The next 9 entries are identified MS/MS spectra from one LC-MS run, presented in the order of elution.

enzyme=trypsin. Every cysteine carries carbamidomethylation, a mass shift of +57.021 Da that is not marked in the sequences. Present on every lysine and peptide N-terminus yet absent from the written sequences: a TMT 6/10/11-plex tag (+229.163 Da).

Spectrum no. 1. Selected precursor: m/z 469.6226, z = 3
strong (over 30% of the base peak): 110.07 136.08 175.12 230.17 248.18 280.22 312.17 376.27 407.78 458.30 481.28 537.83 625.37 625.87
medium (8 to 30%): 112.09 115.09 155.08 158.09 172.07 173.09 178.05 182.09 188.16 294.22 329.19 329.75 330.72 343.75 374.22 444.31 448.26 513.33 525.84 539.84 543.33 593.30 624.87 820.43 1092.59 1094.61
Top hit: KVQTYPGR - very strong, 99%
Calculated mass: 1405.8447 Da; Bonds covered: 6 of 7
Fragment ions: 112.09 is immonium R-NH3; 136.08 is immonium Y; 158.09 is y1-NH3; 175.12 is y1; 230.17 is cleaved tag; 294.22 is b1^2+; 312.17 is y3-NH3; 329.19 is y3; 343.75 is b2^2+; 407.78 is b3^2+; 458.30 is b4^2+; 539.84 is b5^2+; 593.30 is y5; 820.43 is y7

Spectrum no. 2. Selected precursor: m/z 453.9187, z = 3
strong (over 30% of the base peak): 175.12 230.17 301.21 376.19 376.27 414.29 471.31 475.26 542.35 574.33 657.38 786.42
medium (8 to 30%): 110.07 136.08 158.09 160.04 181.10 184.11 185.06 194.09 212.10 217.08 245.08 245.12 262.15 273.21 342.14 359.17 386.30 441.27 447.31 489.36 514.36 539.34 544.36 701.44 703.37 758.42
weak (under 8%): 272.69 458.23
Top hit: ALGADEVVNSR - very strong, 99%
Calculated mass: 1358.7357 Da; Bonds covered: 10 of 10
Fragment ions: 158.09 is y1-NH3; 175.12 is y1; 217.08 is int. DE-CO; 230.17 is cleaved tag; 245.08 is int. DE; 245.12 is y2-NH3; 262.15 is y2; 273.21 is a1; 301.21 is b1; 359.17 is y3-NH3; 376.19 is y3; 386.30 is a2; 414.29 is b2; 458.23 is y4-NH3; 471.31 is b3; 475.26 is y4; 514.36 is a4; 542.35 is b4; 574.33 is y5; 657.38 is b5; 703.37 is y6; 758.42 is a6; 786.42 is b6

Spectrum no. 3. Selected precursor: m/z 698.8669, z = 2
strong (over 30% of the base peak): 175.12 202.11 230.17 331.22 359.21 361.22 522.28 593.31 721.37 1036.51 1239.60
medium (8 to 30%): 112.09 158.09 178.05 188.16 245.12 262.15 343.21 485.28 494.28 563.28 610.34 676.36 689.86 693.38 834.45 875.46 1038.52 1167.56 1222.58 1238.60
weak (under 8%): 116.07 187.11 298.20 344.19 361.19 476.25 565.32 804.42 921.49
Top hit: EYAQLSDVSR - very strong, 99%
Calculated mass: 1395.7197 Da; Bonds covered: 9 of 9
Fragment ions: 112.09 is immonium R-NH3; 158.09 is y1-NH3; 175.12 is y1; 187.11 is int. VS; 230.17 is cleaved tag; 245.12 is y2-NH3; 262.15 is y2; 331.22 is a1; 343.21 is y3-H2O; 344.19 is y3-NH3; 359.21 is b1; 361.22 is y3; 476.25 is y4; 494.28 is a2; 522.28 is b2; 563.28 is y5; 565.32 is a3; 593.31 is b3; 676.36 is y6; 689.86 is precursor-H2O^2+; 693.38 is a4; 721.37 is b4; 804.42 is y7; 834.45 is b5; 875.46 is y8; 921.49 is b6; 1036.51 is b7; 1038.52 is y9

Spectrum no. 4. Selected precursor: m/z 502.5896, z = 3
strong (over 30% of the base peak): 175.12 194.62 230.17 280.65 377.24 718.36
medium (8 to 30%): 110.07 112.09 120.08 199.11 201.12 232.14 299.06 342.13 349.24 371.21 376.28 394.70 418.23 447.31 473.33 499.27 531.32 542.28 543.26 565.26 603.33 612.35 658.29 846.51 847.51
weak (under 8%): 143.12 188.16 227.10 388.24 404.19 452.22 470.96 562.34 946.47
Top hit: FPEDLDGDGRR - very strong, 99%
Calculated mass: 1504.7473 Da; Bonds covered: 6 of 10
Fragment ions: 112.09 is immonium R-NH3; 120.08 is immonium F; 175.12 is y1; 194.62 is y3^2+; 199.11 is int. PE-CO; 227.10 is int. PE; 230.17 is cleaved tag; 280.65 is y5^2+; 342.13 is int. PED; 349.24 is a1; 371.21 is y3-NH3; 377.24 is b1; 388.24 is y3; 394.70 is y7^2+; 452.22 is y8^2+; 542.28 is y5-H2O; 543.26 is y5-NH3; 565.26 is y10^2+; 603.33 is b3; 658.29 is y6-NH3; 718.36 is b4; 946.47 is b6

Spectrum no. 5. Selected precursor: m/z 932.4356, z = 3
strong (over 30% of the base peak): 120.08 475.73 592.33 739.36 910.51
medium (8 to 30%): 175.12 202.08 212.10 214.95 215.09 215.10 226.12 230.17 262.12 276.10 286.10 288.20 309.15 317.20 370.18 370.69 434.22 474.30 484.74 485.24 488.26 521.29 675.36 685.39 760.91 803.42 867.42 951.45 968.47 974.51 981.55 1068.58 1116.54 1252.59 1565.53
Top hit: SFGAM[Oxidation]QTFNSSEMSAPQM[Oxidation]QSVLR - strong, 85%
Calculated mass: 2794.2927 Da; Bonds covered: 10 of 22
Fragment ions: 120.08 is immonium F; 175.12 is y1; 230.17 is cleaved tag; 276.10 is int. GAM[Oxidation]; 288.20 is y2; 317.20 is b1; 474.30 is y4; 521.29 is b3; 592.33 is b4; 675.36 is b5-CH4SO; 685.39 is y6-CH4SO; 739.36 is b5; 867.42 is b6; 910.51 is y8-CH4SO; 951.45 is b7-NH3; 968.47 is b7; 974.51 is y8; 981.55 is y9-CH4SO; 1068.58 is y10-CH4SO

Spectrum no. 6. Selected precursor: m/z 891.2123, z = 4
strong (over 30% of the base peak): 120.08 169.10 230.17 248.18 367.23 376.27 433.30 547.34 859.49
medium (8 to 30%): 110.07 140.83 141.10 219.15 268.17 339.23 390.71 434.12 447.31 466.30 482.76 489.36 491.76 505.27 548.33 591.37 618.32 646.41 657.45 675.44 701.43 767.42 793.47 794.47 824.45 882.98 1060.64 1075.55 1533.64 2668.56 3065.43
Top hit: HTAIDGGTFQNEITDRNVM[Oxidation]GVPAVFVNGK - strong, 90%
Calculated mass: 3560.8451 Da; Bonds covered: 10 of 28
Fragment ions: 110.07 is immonium H; 120.08 is immonium F; 141.10 is int. PA-CO; 169.10 is int. PA; 230.17 is cleaved tag; 268.17 is int. VPA; 339.23 is a1; 367.23 is b1; 376.27 is y1; 433.30 is y2; 482.76 is b8-H2O^2+; 491.76 is b8^2+; 547.34 is y3; 646.41 is y4; 767.42 is b5; 793.47 is y5; 824.45 is b6; 1060.64 is y8

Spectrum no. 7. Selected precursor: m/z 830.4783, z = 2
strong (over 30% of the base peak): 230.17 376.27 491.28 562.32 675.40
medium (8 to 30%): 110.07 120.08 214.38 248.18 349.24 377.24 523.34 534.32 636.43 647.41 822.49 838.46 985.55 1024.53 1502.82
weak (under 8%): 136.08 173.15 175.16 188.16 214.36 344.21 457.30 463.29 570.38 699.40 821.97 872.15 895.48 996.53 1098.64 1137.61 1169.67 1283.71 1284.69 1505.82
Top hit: FNALYGEIFK - very strong, 99%
Calculated mass: 1658.9438 Da; Bonds covered: 9 of 9
Fragment ions: 120.08 is immonium F; 136.08 is immonium Y; 230.17 is cleaved tag; 349.24 is a1; 376.27 is y1; 377.24 is b1; 463.29 is a2; 491.28 is b2; 523.34 is y2; 534.32 is a3; 562.32 is b3; 636.43 is y3; 647.41 is a4; 675.40 is b4; 821.97 is precursor-NH3^2+; 822.49 is y5; 838.46 is b5; 895.48 is b6; 985.55 is y6; 996.53 is a7; 1024.53 is b7; 1098.64 is y7; 1137.61 is b8; 1169.67 is y8; 1283.71 is y9

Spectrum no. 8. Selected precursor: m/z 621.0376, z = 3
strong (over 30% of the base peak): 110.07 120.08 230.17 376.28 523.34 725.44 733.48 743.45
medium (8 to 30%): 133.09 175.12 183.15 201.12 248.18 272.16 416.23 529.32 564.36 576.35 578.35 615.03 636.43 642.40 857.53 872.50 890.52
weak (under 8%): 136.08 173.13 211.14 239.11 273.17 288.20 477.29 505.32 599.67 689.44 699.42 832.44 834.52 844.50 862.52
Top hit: ADILTFHTPLFK - very strong, 99%
Calculated mass: 1860.0915 Da; Bonds covered: 10 of 11
Fragment ions: 110.07 is immonium H; 120.08 is immonium F; 183.15 is int. PL-CO; 211.14 is int. PL; 230.17 is cleaved tag; 239.11 is int. HT; 376.28 is y1; 416.23 is b2; 477.29 is y6-H2O^2+; 523.34 is y2; 529.32 is b3; 615.03 is precursor-H2O^3+; 636.43 is y3; 642.40 is b4; 725.44 is b5-H2O; 733.48 is y4; 743.45 is b5; 834.52 is y5; 862.52 is a6; 872.50 is b6-H2O; 890.52 is b6

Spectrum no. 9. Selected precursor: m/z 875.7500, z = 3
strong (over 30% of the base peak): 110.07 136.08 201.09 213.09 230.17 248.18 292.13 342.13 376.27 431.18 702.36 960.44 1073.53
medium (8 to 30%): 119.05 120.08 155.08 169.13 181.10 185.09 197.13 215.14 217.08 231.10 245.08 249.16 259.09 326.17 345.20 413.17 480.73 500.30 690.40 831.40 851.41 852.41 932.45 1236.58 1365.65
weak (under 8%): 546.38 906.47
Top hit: AAQSDEELYQIITDTEGTPDEA - strong, 90%
Calculated mass: 2624.2180 Da; Bonds covered: 7 of 21
Fragment ions: 136.08 is immonium Y; 185.09 is int. PD-CO; 197.13 is int. IT-H2O; 201.09 is y2-H2O; 213.09 is int. PD; 215.14 is int. IT; 217.08 is int. TD; 230.17 is cleaved tag; 231.10 is int. TE; 245.08 is int. DE; 259.09 is int. EE; 292.13 is int. YQ; 342.13 is int. PDE; 413.17 is y4-H2O; 431.18 is y4; 500.30 is b3; 702.36 is b5; 831.40 is b6; 932.45 is a7; 960.44 is b7; 1073.53 is b8; 1236.58 is b9